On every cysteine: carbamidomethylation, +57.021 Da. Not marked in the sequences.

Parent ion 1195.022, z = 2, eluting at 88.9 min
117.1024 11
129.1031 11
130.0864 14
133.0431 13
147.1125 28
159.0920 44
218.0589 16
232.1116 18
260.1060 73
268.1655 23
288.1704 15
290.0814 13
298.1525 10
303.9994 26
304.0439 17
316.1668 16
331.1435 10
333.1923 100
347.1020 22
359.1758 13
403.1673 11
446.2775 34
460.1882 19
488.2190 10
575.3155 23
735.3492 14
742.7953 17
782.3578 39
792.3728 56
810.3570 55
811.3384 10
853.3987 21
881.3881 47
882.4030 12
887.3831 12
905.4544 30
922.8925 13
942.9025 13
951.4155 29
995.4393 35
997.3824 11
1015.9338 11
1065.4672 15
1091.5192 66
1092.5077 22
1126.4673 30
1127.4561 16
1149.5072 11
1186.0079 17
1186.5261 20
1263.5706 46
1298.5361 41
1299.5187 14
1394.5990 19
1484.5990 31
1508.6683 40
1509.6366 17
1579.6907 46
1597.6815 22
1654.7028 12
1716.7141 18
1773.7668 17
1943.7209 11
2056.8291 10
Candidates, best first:
1. VCVEGAGHANMGDGELGCELWK (confidence 0.99)
Modifications: only the fixed ones
Formula: C99H153N29O34S3
Calculated monoisotopic mass: 2388.0297 Da
Matched intensity: 86%
Bond coverage: 18 of 21
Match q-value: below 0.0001
Protein's organism: Helicobacter cinaedi
Labelled peaks:
y1-H2O: 129.1031
y1-NH3: 130.0864
immonium C(cam): 133.0431
y1: 147.1125
immonium W: 159.0920
int. GC: 218.0589
a2: 232.1116
b2: 260.1060
int. CE: 290.0814
y2-NH3: 316.1668
int. LGC: 331.1435
y2: 333.1923
int. GCE: 347.1020
b3: 359.1758
int. CEL: 403.1673
y3: 446.2775
int. ELGC: 460.1882
b4: 488.2190
y4: 575.3155
y5: 735.3492
b15++: 742.7953
a8: 782.3578
y6: 792.3728
b8: 810.3570
a9: 853.3987
b9: 881.3881
y16++: 887.3831
y7: 905.4544
y17++: 922.8925
y18-NH3++: 942.9025
y18++: 951.4155
b10: 995.4393
y19++: 1015.9338
y20++: 1065.4672
y9: 1091.5192
b11: 1126.4673
prec-H2O++: 1186.0079
prec-NH3++: 1186.5261
y11: 1263.5706
b13: 1298.5361
y12: 1394.5990
b15: 1484.5990
y13: 1508.6683
y14: 1579.6907
b16: 1597.6815
b17: 1654.7028
y15: 1716.7141
y16: 1773.7668
b20: 2056.8291

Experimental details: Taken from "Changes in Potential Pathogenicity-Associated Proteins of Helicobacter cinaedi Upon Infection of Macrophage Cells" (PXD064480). Sample species: Helicobacter cinaedi CCUG 18818 = ATCC BAA-847. Recorded for this sample: strain: ATCC BAA-847. Proteins were cut into peptides with trypsin. Measurements were performed with Q Exactive HF as the instrument.